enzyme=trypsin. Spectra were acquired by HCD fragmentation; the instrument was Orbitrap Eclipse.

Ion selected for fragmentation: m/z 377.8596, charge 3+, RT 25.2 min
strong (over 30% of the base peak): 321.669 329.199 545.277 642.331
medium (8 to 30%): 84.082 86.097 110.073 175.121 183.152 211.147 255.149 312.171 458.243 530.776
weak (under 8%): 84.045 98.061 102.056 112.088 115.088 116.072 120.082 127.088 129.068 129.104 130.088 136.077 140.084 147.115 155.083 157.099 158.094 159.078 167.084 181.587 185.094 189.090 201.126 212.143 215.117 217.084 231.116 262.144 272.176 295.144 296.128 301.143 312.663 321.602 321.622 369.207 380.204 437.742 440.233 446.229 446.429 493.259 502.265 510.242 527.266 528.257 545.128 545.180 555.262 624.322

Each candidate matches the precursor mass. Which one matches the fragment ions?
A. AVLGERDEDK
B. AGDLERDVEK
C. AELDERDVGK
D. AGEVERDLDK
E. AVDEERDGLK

Option D, AGEVERDLDK. b and y ions matched: 3 for A, 6 for B, 2 for C, 8 for D and 2 for E.

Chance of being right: 99%
Matched peaks: imm(E-H2O) 84.045 | imm(K-NH3) 84.082 | imm(L/I) 86.097 | imm(E) 102.056 | imm(R-NH3) 112.088 | b2 129.068 | y1-H2O 129.104 | y1-NH3 130.088 | y1 147.115 | y2 262.144 | b6-H2O^2 312.663 | b6^2 321.669 | y7^2 437.742 | y8-H2O^2 493.259 | y8^2 502.265 | y9^2 530.776 | b6-H2O 624.322 | b6 642.331